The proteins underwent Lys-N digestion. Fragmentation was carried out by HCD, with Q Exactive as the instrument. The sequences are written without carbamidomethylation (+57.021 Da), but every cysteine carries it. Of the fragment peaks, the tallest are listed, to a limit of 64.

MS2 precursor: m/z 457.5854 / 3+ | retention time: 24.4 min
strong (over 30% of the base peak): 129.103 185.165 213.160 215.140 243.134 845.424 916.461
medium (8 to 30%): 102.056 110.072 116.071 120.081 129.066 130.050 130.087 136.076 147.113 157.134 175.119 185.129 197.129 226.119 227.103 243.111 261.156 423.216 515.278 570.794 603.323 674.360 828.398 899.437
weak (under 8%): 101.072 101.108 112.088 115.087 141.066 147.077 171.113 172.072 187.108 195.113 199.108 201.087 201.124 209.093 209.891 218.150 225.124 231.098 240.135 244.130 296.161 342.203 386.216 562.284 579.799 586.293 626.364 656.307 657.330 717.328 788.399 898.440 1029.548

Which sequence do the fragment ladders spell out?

Since the precursor at m/z 457.5854 has charge 3+, its neutral mass is 1369.734 Da.

From the C-terminus, the y series, with water plus one proton (19.018) as its origin:
y1 147.113: +128.095 = K
y2 261.156: +114.043 = N
y? 603.323: +342.167 = tentatively R + W, order unknown
y? 674.360: +71.037 = A
y? 788.399: +114.039 = N
y? 845.424: +57.025 = G
y? 916.461: +71.037 = A
y? 1029.548: +113.087 = L/I
From the last y ion up to MH+: 341.19 = an open gap

b ladder from the N-terminus, baseline proton = 1.007:
b2 213.160: +212.153 = tentatively L/I + V, order unknown
b3 342.203: +129.043 = E

Partial sequence: [212.153]ELAGNA[342.167]NK. L is written for L/I.

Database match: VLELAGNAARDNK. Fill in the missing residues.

212.153 = VL (calculated 212.152)
342.167 = ARD (calculated 342.165)
Its calculated mass is 1369.731 Da, and the precursor gives 1369.734.

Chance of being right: 0.99
Peak annotations: internal AG-CO 101.072, imm. K 101.108, imm. E 102.056, imm. R-NH3 112.088, internal AG 129.066, y1-H2O 129.103, y1-NH3 130.087, y1 147.113, internal LA-CO 157.134, internal GN 172.072, internal LA 185.129, a2 185.165, b2 213.160, internal LE-CO 215.140, internal LE-H2O 225.124, internal AGN 243.111, internal LE 243.134, y2-NH3 244.130, y2 261.156, b3 342.203, y8^2 423.216, y10^2 515.278, y11-H2O^2 570.794, y11^2 579.799, y5-NH3 586.293, y5 603.323, y6-NH3 657.330, y6 674.360, y7 788.399, y8-NH3 828.398, y8 845.424, y9-NH3 899.437, y9 916.461, y10 1029.548